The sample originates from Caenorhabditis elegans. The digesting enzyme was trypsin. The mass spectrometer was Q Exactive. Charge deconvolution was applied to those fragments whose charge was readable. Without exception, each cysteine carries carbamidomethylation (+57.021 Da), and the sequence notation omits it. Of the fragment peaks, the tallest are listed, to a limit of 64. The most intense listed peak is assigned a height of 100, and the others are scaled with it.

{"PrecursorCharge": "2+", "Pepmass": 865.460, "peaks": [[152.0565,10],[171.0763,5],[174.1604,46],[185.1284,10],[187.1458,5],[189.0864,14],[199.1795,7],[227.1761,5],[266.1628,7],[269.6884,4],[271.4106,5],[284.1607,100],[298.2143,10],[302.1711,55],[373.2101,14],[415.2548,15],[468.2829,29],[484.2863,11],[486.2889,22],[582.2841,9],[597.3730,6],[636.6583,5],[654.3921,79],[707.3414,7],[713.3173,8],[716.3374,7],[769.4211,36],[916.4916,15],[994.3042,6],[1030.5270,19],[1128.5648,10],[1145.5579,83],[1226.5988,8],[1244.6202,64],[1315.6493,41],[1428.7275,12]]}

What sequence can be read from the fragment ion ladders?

The precursor has m/z 865.460 and charge 2+, which gives a neutral mass of 1728.905 Da.

The y series goes from the C-terminus, and its starting value is water plus a proton (19.018):
y? 484.2863: +465.2685 = an unresolved gap
y? 597.3730: +113.0867 = L/I
y? 654.3921: +57.0191 = G
y? 769.4211: +115.0290 = a mass that would fit D
y? 916.4916: +147.0705 = F
y? 1030.5270: +114.0354 = N
y? 1145.5579: +115.0309 = D
y? 1244.6202: +99.0623 = V
y? 1315.6493: +71.0291 = A
y? 1428.7275: +113.0782 = L/I
Taking the last y ion from MH+ leaves 301.19 = an unresolved gap

b ladder (N-terminus first), start = proton (1.007):
b2 189.0864: +188.0791 = perhaps G + M, or S + T (order unknown)
b3 302.1711: +113.0847 = L/I
b4 415.2548: +113.0837 = L/I
b5 486.2889: +71.0341 = A

The steps fix {188.0791}LLAVDNF{115.0290}GL{465.2685}, where a mass stands for residues that they leave open. Each L may be isoleucine.

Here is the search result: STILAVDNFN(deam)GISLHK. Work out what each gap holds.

- ST: calculated 188.080, observed 188.0791
- N(deam): calculated 115.027, observed 115.0290
- SLHK: calculated 465.270, observed 465.2685
Total: 1728.905 Da calculated, 1728.905 Da from the precursor.

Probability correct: 0.99
Ion assignments: b2-H2O (171.0763), LA internal (185.1284), b2 (189.0864), IL-CO internal (199.1795), IL internal (227.1761), y2-H2O (266.1628), b3-H2O (284.1607), ILA internal (298.2143), b3 (302.1711), b4 (415.2548), b5-H2O (468.2829), y4 (484.2863), b5 (486.2889), y5 (597.3730), y6 (654.3921), y7 (769.4211), y8 (916.4916), y9 (1030.5270), y10 (1145.5579), y11-H2O (1226.5988), y11 (1244.6202), y12 (1315.6493), y13 (1428.7275)